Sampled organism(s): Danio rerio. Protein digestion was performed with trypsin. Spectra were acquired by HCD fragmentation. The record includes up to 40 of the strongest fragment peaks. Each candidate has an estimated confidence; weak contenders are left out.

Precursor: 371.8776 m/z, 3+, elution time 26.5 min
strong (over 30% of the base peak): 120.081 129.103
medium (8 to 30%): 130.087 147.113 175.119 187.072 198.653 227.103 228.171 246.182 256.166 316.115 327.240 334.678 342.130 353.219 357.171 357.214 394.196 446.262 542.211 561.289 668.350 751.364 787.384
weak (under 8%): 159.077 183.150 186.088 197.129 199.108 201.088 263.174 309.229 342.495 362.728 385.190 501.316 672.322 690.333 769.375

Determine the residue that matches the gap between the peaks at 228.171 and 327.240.
They sit 99.069 apart, and that matches valine (V) (residue mass 99.068).

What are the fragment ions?
147.113	y1
246.182	y2
446.262	y4
561.289	y5
690.333	y6
787.384	y7
394.196	y7^2+
228.171	b2
327.240	b3
129.103	y1-H2O
130.087	y1-NH3
357.214	y3-H2O
672.322	y6-H2O
769.375	y7-H2O
385.190	y7-H2O^2+
309.229	b3-H2O
159.077	DA-CO internal
187.072	DA internal
197.129	VP internal
199.108	PE-CO internal
201.088	AE internal
227.103	PE internal
316.115	EDA internal
342.130	PED internal
542.211	PEDAE internal

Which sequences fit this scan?
1) VKVPEDAEVK: confident, 99%

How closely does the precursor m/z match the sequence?
Error +2.9 ppm vs. calculated m/z 371.8765.

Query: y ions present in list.
y1, y2, y4, y5, y6 and y7.